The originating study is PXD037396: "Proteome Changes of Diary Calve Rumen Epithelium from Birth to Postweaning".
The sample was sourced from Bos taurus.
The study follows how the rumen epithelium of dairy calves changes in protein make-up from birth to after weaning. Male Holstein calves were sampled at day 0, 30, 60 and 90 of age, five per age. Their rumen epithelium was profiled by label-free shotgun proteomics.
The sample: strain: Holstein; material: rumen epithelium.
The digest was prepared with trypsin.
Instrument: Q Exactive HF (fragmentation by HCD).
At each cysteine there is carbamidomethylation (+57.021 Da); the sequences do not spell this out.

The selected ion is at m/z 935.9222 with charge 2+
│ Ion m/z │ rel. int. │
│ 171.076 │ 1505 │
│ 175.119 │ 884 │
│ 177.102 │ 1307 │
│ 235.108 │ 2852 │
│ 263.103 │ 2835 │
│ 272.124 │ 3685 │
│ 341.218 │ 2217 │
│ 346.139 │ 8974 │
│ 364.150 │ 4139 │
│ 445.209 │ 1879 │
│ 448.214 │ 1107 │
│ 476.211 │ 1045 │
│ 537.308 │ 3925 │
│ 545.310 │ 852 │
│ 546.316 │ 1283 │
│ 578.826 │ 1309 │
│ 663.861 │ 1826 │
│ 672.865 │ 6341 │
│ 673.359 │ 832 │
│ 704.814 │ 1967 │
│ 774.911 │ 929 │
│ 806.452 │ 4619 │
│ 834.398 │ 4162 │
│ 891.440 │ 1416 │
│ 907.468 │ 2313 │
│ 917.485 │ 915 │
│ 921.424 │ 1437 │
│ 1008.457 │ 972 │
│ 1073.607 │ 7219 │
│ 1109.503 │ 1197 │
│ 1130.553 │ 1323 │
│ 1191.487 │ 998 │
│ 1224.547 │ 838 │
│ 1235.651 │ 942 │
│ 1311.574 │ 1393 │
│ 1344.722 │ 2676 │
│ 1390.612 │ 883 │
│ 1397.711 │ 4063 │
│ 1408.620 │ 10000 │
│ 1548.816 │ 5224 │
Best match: DFTVPSDTSSPQFEDAK
Match probability: 0.99
Alternative assignments: n/a
Molecular formula: C81H119N19O32 | Calculated mass: 1869.8269 Da | Matched intensity: 45% | Cleavages seen: 9 of 16 | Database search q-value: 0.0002 | Measured neutral mass: 1869.830 Da | Order not shown by the fragments: D1-F2, P11-K17
Fragment ions:
m/z 834.40: y7
m/z 921.42: y8
m/z 1008.46: y9
m/z 1109.50: y10
m/z 1224.55: y11
m/z 1311.57: y12
m/z 1408.62: y13
m/z 704.81: y13^2
m/z 263.10: b2
m/z 364.15: b3
m/z 1390.61: y13-H2O
m/z 346.14: b3-H2O
m/z 445.21: b4-H2O
m/z 235.11: a2
m/z 272.12: internal SSP